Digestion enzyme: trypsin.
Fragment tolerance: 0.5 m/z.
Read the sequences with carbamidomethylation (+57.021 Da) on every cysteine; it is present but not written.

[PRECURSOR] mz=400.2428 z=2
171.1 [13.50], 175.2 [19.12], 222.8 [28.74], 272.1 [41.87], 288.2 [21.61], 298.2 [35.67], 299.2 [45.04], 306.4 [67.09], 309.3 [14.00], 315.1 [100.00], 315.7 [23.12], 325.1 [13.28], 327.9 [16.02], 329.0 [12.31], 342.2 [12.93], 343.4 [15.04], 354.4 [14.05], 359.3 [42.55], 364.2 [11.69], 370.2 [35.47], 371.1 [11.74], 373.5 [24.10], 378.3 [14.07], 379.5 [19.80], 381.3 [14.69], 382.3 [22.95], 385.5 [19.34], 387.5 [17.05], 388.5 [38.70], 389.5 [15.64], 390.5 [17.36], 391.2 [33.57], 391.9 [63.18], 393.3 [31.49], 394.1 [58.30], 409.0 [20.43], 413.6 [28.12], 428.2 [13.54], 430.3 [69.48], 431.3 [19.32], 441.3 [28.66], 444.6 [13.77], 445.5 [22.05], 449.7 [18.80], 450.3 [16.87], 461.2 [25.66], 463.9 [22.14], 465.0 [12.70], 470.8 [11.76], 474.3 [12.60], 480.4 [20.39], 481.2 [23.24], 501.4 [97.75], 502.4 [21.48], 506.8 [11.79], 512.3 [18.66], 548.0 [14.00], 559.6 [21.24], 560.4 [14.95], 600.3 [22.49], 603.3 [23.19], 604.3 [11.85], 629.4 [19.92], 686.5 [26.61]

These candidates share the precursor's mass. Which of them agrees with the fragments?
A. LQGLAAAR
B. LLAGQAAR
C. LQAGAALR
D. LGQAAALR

Choice D (LGQAAALR).

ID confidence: very strong, 99%
Peak identities: 171.1 b2 | 175.2 y1 | 288.2 y2 | 299.2 b3 | 359.3 y3 | 370.2 b4 | 371.1 b4 13C | 391.2 p-H2O++ | 430.3 y4 | 431.3 y4 13C | 441.3 b5 | 501.4 y5 | 502.4 y5 13C | 512.3 b6 | 629.4 y6 | 686.5 y7